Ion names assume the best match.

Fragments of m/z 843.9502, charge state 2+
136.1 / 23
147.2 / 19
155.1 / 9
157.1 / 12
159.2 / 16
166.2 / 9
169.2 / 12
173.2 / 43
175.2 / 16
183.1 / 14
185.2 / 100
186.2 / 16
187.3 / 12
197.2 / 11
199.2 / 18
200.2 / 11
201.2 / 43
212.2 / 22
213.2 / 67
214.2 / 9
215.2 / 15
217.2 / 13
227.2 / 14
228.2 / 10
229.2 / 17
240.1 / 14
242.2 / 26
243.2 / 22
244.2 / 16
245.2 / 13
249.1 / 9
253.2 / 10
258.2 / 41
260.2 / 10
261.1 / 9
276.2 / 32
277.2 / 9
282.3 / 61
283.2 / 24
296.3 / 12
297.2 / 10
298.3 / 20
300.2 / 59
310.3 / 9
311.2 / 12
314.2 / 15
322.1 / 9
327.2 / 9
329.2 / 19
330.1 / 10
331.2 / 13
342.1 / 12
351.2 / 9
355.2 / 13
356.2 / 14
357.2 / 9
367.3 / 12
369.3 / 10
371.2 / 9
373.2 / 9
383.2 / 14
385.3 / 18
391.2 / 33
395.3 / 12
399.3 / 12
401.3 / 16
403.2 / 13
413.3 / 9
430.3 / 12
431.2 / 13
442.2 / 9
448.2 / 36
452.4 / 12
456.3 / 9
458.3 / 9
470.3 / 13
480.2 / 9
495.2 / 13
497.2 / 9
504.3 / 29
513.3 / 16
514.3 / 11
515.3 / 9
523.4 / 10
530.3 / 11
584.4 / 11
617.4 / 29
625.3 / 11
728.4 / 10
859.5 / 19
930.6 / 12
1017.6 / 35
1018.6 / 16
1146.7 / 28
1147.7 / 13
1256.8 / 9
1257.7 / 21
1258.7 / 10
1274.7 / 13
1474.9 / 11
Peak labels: 147.2 y1+ +K, 276.2 y2+ +E, 391.2 y3+ +D, 504.3 y4+ +L, 617.4 y5+ +L, 859.5 y7+ +NQ, 430.3 y7++, 930.6 y8+ +A, 1017.6 y9+ +S, 1146.7 y10+ +E, 1274.7 y11+ +Q, 1474.9 y13+ +SL, 213.2 b2+ +VL, 300.2 b3+ +S, 413.3 b4+ +L, 258.2 y2-H2O+, 373.2 y3-H2O+, 282.3 b3-H2O+, 395.3 b4-H2O+, 523.4 b5-H2O+, 185.2 a2+, 385.3 a4+, 1018.6 y9+ iso1, 1147.7 y10+ iso1
Rank 1: VLSLQESANQLLDEK, probability 0.99
Molecular formula: C72H123N19O27; Precursor mass error: +1.3 ppm; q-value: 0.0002; Protein match: Uncharacterized protein LOC551356 isoform X1 (LOC551356, A0A7M7MXR6); Protein positions: 16808-16822; Organism: Apis mellifera; Neutral mass: 1685.886 Da; Residues the ladder does not order: V1-L2, N9-Q10

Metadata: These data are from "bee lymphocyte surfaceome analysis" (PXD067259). The sample was prepared from Apis mellifera. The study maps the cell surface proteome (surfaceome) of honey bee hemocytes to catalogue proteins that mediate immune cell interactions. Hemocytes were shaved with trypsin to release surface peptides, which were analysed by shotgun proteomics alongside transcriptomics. The sample: material: hemocytes; extract: cell-surface tryptic shaving peptides. The protease used was trypsin. Precursors were fragmented using HCD; instrument: Orbitrap Exploris 240. Fragment tolerance: 0.5 m/z.